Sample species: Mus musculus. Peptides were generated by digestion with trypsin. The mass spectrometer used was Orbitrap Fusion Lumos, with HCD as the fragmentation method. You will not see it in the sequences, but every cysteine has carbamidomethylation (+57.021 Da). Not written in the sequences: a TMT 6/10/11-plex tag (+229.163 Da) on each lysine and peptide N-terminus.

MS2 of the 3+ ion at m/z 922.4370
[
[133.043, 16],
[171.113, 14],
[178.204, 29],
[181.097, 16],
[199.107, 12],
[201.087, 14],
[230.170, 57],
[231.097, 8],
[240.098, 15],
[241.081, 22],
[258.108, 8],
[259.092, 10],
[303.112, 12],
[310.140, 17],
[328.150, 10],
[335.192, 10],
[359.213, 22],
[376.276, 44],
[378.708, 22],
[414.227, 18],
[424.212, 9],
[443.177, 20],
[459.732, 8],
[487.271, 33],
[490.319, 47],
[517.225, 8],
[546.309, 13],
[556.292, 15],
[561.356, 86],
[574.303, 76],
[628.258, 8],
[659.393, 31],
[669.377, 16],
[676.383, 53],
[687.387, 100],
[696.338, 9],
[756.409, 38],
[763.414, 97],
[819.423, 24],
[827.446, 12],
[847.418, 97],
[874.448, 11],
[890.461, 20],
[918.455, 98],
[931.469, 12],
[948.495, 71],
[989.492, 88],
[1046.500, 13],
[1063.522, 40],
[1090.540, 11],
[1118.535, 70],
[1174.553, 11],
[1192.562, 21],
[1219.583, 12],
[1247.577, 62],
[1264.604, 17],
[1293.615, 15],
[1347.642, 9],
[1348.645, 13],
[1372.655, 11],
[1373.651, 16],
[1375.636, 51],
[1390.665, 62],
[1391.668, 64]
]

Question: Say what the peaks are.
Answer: 376.276 y1 +K | 490.319 y2 +N | 561.356 y3 +A | 676.383 y4 +D | 763.414 y5 +S | 948.495 y7 +GQ | 1063.522 y8 +D | 1192.562 y9 +E | 1293.615 y10 +T | 1390.665 y11 +P | 359.213 b1 +E | 487.271 b2 +Q | 574.303 b3 +S | 687.387 b4 +I | 847.418 b5 +C | 918.455 b6 +A | 989.492 b7 +A | 1118.535 b8 +E | 1247.577 b9 +E | 1375.636 b10 +Q | 874.448 y6-NH3 | 931.469 y7-NH3 | 1046.500 y8-NH3 | 1174.553 y9-H2O | 1372.655 y11-H2O | 556.292 b3-H2O | 669.377 b4-H2O | 546.309 a3 | 659.393 a4 | 819.423 a5 | 890.461 a6 | 1090.540 a8 | 1219.583 a9 | 1347.642 a10 | 171.113 int PT-CO | 181.097 int PT-H2O | 199.107 int PT | 201.087 int AE | 231.097 int TE | 240.098 int EQ-H2O | 241.081 int EE-H2O | 258.108 int EQ | 259.092 int EE | 303.112 int CAA | 310.140 int PTE-H2O | 328.150 int PTE | 443.177 int PTED | 628.258 int PTEDGQ | 133.043 imm C(cam) | 230.170 tag ion | 1348.645 a10 isotope | 1373.651 y11-H2O isotope | 1391.668 y11 isotope

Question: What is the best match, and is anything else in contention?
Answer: EQSICAAEEQPTEDGQSDANK - confident, 99%

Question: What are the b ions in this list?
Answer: b1, b2, b3, b4, b5, b6, b7, b8, b9 and b10.